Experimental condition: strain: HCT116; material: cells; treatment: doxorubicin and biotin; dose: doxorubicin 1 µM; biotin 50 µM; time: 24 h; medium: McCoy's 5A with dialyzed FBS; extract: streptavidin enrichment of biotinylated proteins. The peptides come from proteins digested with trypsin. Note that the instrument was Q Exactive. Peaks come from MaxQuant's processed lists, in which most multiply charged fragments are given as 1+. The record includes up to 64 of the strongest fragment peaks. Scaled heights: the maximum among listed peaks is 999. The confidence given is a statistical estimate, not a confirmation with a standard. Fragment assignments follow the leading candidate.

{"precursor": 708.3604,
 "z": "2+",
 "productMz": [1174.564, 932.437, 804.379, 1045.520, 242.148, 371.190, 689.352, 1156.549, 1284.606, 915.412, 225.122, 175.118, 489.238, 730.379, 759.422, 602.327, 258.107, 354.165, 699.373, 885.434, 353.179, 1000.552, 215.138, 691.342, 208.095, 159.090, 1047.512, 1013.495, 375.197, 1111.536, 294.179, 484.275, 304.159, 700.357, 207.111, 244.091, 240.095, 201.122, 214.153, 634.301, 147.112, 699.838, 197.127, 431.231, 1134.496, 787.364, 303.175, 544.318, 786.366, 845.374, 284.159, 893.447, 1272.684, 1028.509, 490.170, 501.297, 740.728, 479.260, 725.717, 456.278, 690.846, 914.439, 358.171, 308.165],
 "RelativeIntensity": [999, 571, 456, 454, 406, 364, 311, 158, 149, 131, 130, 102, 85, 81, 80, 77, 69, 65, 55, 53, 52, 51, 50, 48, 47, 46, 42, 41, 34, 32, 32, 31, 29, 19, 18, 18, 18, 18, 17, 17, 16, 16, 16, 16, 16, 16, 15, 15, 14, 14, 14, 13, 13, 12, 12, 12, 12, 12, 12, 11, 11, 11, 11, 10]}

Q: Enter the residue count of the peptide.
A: 12 residues.

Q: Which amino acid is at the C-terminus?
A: R = arginine.

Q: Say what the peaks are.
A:
- 1174.564: y_10
- 932.437: y_8
- 804.379: y_7
- 1045.520: y_9
- 242.148: b_2
- 371.190: b_3
- 689.352: y_6
- 1156.549: y_10-18
- 1284.606: y_11-18
- 915.412: y_8-17
- 225.122: b_2-17
- 175.118: y_1
- 489.238: y_4
- 602.327: y_5
- 258.107: int(QE)
- 354.165: b_3-17
- 353.179: b_3-18
- 375.197: y_3
- 484.275: b_4
- 304.159: y_2
- 244.091: int(QD)
- 240.095: int(QE-18)
- 201.122: int(SL)
- 214.153: a_2
- 699.838: prec-17(2+)
- 786.366: y_7-18
- 456.278: a_4
- 358.171: y_3-17

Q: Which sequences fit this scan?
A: LQELQDSLNAER
Conf.: 99%
Lower-ranked matches: n/a

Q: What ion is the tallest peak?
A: The peak at m/z 1174.564 is the ion y_10, which here means the last 10 residues (ELQDSLNAER), charge 1+.

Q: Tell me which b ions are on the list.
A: b2, b3 and b4.

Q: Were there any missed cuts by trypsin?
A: Zero missed sites.